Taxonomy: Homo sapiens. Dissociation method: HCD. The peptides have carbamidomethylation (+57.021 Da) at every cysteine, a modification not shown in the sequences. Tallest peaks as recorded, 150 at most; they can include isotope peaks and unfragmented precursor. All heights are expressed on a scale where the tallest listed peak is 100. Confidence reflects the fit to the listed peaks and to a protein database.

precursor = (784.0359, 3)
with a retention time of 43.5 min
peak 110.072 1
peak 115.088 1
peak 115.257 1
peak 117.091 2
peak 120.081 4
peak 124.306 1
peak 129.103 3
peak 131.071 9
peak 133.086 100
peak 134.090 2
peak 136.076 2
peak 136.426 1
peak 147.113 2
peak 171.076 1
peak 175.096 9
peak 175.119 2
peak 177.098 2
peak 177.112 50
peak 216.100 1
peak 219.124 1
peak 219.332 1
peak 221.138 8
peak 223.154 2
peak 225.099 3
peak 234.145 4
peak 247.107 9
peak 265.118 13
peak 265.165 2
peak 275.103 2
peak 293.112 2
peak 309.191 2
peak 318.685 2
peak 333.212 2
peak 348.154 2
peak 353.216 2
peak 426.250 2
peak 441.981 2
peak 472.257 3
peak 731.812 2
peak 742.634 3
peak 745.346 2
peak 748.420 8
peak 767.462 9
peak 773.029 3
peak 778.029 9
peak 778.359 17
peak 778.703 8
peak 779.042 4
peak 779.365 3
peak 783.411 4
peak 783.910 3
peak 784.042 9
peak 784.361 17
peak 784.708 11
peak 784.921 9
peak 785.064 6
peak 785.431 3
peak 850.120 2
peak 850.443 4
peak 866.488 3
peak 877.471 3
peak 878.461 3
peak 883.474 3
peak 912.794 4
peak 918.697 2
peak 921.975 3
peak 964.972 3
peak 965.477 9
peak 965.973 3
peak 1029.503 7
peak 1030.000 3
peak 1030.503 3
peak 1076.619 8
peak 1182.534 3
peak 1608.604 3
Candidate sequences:
1) EYESSEKEKDTFESTVQVSK, fairly high
Molecular formula: C100H156N24O41
Precursor mass error: -0.0 ppm
Backbone bonds with an ion: 7 of 19
Protein match: Phosphatidylinositol-3,5-bisphosphate 3-phosphatase MTMR14 (MTMR14, Q8NCE2)
Taxon: Homo sapiens
Marked peaks: [(120.081, "immonium F"), (129.103, "y1-H2O"), (136.076, "immonium Y"), (147.113, "y1"), (234.145, "y2"), (265.118, "a2"), (275.103, "b2-H2O"), (293.112, "b2"), (333.212, "y3"), (748.420, "y7"), (778.029, "prec-H2O^3"), (778.359, "prec-NH3^3"), (877.471, "y8"), (964.972, "y17^2"), (1029.503, "y18^2"), (1030.000, "y18^2 13C"), (1030.503, "y18^2 13C2")]